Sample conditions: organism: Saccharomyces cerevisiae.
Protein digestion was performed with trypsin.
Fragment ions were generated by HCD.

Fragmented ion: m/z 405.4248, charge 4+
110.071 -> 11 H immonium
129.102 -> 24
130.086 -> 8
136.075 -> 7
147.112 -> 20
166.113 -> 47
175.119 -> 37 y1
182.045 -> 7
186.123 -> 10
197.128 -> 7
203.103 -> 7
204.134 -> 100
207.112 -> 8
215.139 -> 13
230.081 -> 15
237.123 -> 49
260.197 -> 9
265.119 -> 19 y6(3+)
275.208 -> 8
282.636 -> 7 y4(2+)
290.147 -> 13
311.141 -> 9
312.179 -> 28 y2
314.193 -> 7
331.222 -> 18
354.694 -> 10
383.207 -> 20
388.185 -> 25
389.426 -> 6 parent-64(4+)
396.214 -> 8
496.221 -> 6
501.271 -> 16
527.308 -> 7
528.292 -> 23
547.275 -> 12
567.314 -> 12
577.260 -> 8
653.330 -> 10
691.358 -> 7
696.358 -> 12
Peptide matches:
1. (ac)-M(ox)DRDHINDHDHR (fairly confident, 90%)
Calculated mass: 1617.6703 Da; Explained intensity: 16%; Cleavages seen: 4 of 11; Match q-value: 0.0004; Observed mass: 1617.670 Da; Residues the ladder does not order: M1-I6, N7-D8, H9-D10